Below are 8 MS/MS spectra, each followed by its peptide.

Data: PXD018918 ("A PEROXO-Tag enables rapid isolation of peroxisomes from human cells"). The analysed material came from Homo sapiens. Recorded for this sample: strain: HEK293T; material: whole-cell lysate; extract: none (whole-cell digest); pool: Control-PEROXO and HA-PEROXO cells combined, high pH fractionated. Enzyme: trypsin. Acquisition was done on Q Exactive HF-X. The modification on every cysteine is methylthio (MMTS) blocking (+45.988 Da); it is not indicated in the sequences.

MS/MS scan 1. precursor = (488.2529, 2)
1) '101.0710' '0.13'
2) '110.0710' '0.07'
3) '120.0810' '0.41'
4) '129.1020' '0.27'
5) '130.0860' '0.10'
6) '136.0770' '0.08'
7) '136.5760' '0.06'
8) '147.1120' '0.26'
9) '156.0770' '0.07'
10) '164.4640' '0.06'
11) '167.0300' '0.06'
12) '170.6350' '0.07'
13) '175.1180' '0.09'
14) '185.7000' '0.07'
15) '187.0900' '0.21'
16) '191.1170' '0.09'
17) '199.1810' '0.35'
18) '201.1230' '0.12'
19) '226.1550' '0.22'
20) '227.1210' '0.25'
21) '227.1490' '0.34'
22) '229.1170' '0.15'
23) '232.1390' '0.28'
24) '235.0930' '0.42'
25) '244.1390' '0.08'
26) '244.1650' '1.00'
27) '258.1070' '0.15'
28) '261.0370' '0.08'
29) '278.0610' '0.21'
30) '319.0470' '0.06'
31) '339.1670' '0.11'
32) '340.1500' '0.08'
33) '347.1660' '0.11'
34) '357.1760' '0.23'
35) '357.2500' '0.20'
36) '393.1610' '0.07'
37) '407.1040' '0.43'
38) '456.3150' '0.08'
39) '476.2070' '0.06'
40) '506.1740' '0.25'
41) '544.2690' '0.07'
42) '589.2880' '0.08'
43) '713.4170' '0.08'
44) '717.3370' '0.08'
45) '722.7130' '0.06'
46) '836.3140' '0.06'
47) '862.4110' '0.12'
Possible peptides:
- ICQEVLPK - 99%
Molecular formula: C42H74N10O12S2
Order not fixed by the main ion series: Q3-E4
Matched peaks: 101.0710 is imm Q; 129.1020 is y1-H2O; 130.0860 is y1-NH3; 147.1120 is y1; 226.1550 is y2-H2O; 235.0930 is a2; 244.1650 is y2; 339.1670 is internal-QEV-H2O; 357.1760 is internal-QEV; 357.2500 is y3; 407.1040 is internal-CQE; 456.3150 is y4; 506.1740 is internal-CQEV; 713.4170 is y6; 862.4110 is y7

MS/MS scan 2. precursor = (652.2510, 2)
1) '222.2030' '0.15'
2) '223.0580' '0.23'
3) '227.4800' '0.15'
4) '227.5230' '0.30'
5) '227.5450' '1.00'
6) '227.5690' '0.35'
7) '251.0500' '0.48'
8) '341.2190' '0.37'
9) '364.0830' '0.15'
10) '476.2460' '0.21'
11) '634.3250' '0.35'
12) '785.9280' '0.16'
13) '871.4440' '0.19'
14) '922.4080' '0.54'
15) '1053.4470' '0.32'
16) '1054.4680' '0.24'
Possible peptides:
- TCMSEETSNQK - 90%
Molecular formula: C48H82N14O22S3
Order not fixed by the main ion series: T1-C2, S4-T7, S8-K11
Matched peaks: 223.0580 is a2; 251.0500 is b2; 364.0830 is b3-H2O; 476.2460 is y4; 922.4080 is y8; 1053.4470 is y9

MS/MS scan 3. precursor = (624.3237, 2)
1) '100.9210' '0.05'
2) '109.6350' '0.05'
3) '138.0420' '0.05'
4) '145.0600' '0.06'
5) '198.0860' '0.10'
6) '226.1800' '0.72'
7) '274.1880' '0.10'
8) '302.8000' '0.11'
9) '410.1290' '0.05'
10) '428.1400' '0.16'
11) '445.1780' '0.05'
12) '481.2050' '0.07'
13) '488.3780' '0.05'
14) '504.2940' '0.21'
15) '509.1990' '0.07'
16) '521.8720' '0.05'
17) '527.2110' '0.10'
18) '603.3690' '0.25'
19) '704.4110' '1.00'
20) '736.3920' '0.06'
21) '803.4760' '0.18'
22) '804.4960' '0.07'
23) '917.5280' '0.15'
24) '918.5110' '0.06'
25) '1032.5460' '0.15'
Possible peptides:
- GSADNVTVMVVR - 99%
Molecular formula: C51H90N16O18S
Order not fixed by the main ion series: G1-S2, M9-V10, V11-R12
Matched peaks: 145.0600 is b2; 198.0860 is b3-H2O; 274.1880 is y2; 428.1400 is b5-NH3; 504.2940 is y4; 527.2110 is b6-NH3; 603.3690 is y5; 704.4110 is y6; 803.4760 is y7; 917.5280 is y8; 1032.5460 is y9

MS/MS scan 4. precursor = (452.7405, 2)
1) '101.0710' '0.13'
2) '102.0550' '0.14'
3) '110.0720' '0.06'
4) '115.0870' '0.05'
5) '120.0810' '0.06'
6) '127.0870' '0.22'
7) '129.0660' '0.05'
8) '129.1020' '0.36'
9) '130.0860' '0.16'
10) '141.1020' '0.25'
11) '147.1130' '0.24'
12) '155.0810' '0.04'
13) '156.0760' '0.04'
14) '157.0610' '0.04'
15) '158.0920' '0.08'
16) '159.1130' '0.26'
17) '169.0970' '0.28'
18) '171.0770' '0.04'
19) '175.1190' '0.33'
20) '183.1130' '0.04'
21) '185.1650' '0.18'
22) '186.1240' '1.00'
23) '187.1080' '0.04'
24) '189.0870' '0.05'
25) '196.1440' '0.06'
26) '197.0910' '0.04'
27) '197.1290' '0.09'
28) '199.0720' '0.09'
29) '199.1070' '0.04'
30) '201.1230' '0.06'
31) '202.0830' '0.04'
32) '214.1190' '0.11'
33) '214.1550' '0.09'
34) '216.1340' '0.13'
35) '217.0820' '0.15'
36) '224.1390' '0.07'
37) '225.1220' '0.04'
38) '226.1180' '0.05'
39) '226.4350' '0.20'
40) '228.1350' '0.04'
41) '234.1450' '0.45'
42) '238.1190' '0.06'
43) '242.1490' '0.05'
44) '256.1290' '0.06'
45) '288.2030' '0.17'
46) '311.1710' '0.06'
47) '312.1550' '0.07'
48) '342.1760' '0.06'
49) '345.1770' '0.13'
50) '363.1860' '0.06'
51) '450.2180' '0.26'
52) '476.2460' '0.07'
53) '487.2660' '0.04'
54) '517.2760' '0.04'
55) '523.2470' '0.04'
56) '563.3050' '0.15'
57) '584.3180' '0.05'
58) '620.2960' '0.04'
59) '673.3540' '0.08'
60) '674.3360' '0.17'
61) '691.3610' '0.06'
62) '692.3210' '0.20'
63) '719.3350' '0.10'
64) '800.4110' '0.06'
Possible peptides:
- NVQLSESK - 99%
Molecular formula: C37H65N11O15
Order not fixed by the main ion series: N1-V2
Matched peaks: 101.0710 is imm Q; 102.0550 is imm E; 129.1020 is y1-H2O; 130.0860 is y1-NH3; 147.1130 is y1; 186.1240 is a2; 197.0910 is b2-NH3; 214.1190 is b2; 216.1340 is y2-H2O; 234.1450 is y2; 342.1760 is b3; 345.1770 is y3-H2O; 363.1860 is y3; 450.2180 is y4; 563.3050 is y5; 673.3540 is y6-H2O; 674.3360 is y6-NH3; 691.3610 is y6

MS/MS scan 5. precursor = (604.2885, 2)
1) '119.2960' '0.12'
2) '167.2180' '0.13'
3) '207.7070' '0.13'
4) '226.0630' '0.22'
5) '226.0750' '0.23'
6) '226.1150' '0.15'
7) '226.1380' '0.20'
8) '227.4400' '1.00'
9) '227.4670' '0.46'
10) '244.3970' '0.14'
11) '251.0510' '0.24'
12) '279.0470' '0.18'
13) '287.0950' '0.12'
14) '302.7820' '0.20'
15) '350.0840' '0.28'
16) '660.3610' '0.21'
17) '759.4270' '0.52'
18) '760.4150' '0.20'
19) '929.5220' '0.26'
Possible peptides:
- CEAVVADVLDK - 90%
Molecular formula: C50H86N12O18S2
Order not fixed by the main ion series: C1-E2, A6-K11
Matched peaks: 251.0510 is a2; 279.0470 is b2; 350.0840 is b3; 660.3610 is y6; 759.4270 is y7; 929.5220 is y9

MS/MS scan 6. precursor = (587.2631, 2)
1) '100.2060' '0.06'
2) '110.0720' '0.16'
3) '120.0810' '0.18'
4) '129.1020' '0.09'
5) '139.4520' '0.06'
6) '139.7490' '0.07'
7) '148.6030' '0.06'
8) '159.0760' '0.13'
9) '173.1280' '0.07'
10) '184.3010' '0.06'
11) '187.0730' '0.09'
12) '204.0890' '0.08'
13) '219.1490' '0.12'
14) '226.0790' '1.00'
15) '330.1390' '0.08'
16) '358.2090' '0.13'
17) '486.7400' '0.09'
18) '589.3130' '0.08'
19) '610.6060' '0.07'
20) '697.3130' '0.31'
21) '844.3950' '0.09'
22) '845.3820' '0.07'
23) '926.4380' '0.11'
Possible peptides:
- TGGNFPYLCR - 90%
Molecular formula: C51H76N14O14S2
Order not fixed by the main ion series: T1-G2, G3-N4, P6-R10
Matched peaks: 120.0810 is imm F; 159.0760 is b2; 330.1390 is b4; 697.3130 is y5; 844.3950 is y6

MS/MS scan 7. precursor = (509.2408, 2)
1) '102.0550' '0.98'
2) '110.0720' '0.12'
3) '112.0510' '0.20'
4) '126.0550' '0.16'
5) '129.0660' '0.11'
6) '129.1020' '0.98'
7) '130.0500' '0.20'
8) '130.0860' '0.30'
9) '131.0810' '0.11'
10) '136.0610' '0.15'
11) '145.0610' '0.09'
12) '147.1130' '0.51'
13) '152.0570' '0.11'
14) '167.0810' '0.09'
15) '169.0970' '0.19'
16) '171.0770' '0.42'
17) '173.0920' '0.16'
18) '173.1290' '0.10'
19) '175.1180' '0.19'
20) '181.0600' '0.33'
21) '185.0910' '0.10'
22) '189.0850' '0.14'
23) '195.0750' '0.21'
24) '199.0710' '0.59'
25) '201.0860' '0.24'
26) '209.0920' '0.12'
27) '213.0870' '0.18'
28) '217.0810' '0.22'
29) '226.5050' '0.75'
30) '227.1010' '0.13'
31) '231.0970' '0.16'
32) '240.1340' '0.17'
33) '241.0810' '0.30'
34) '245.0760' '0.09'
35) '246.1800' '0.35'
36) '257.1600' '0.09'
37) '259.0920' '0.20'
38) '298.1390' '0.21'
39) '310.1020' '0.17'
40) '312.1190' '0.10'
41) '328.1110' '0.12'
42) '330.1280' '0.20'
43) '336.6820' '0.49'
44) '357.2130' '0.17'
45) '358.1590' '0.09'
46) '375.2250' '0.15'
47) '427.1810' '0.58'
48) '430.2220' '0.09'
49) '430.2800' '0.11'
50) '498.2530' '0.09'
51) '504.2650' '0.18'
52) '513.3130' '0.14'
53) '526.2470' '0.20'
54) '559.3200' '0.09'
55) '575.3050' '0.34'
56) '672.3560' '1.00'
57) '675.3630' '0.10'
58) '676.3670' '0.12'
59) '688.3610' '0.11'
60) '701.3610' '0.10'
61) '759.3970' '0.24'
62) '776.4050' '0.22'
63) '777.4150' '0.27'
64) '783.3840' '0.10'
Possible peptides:
- ESEPAEEVK - 99%
Molecular formula: C42H68N10O19
Order not fixed by the main ion series: E1-S2
Matched peaks: 102.0550 is a1; 129.1020 is y1-H2O; 130.0860 is y1-NH3; 147.1130 is y1; 189.0850 is a2; 199.0710 is b2-H2O; 217.0810 is b2; 246.1800 is y2; 298.1390 is internal-EPA; 312.1190 is internal-AEE-H2O; 328.1110 is b3-H2O; 330.1280 is internal-AEE; 336.6820 is y6^2; 357.2130 is y3-H2O; 358.1590 is internal-EEV; 375.2250 is y3; 427.1810 is internal-EPAE; 504.2650 is y4; 526.2470 is internal-PAEEV; 575.3050 is y5; 672.3560 is y6; 783.3840 is y7-H2O

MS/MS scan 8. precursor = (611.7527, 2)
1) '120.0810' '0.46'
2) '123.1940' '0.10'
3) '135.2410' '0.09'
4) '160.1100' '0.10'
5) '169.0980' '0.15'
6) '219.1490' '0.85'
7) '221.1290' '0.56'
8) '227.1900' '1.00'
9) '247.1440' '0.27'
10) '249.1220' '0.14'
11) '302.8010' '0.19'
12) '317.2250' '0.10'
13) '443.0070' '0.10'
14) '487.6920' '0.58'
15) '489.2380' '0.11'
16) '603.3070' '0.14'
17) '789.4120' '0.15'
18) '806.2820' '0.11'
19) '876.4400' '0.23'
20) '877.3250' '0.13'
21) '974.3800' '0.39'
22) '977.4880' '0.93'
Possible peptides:
- TFPACDGSHNK - 90%
Molecular formula: C50H75N15O17S2
Order not fixed by the main ion series: T1-F2, C5-K11
Matched peaks: 120.0810 is imm F; 221.1290 is a2; 249.1220 is b2; 487.6920 is y9^2; 806.2820 is y7; 877.3250 is y8; 974.3800 is y9